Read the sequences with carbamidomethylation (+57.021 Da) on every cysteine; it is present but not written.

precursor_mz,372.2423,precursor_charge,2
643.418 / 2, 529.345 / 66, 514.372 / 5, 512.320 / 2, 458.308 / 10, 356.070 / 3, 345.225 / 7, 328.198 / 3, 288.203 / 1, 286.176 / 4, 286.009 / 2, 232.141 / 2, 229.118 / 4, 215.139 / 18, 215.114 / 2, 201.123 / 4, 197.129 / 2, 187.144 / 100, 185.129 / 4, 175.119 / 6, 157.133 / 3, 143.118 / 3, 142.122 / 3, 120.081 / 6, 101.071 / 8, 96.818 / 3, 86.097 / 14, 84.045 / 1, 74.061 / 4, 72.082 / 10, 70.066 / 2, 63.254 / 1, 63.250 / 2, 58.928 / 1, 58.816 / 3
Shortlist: {"TIALLGR": "very high"}
Formula: C33H62N10O9
Calculated mass: 742.4701 Da
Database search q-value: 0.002
Observed mass: 742.470 Da
Termini: one end was not made by the enzyme
Identified fragments:
- 187.14: a2
- 529.35: y5
- 215.14: b2
- 86.10: Imm-L/I
- 458.31: y4
- 345.23: y3
- 175.12: y1
- 185.13: IA internal
- 74.06: a1
- 286.18: b3
- 157.13: IA-CO internal
- 328.20: y3-NH3
- 232.14: y2
- 215.11: y2-NH3
- 197.13: b2-H2O
- 512.32: y5-NH3

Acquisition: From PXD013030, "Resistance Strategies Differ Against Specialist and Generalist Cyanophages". Experimental condition: organism: Synechococcus; treatment: uninfected. enzyme=trypsin. The measurements used Q Exactive as the mass spectrometer and HCD for fragmentation.